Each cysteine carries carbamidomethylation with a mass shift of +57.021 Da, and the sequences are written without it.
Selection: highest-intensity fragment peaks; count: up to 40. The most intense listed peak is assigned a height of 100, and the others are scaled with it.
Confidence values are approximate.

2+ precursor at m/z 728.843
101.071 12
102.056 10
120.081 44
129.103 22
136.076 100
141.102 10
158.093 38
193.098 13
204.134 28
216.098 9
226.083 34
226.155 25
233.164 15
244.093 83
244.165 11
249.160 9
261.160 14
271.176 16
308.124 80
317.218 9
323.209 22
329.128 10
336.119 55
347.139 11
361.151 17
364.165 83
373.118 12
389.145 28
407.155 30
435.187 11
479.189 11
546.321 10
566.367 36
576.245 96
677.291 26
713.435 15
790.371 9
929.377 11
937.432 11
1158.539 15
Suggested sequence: no peptide assigned

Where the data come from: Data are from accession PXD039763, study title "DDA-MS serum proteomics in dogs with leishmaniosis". Sample: Canis lupus familiaris. Serum from healthy and Leishmania-infected dogs was pooled and processed by enrichment and fractionation to build a DDA spectral library for later SWATH-MS. The sample: material: serum; extract: SCX elution 100 mM NH4HCO3. Digestion of the proteins employed trypsin. Acquisition was done on Q Exactive.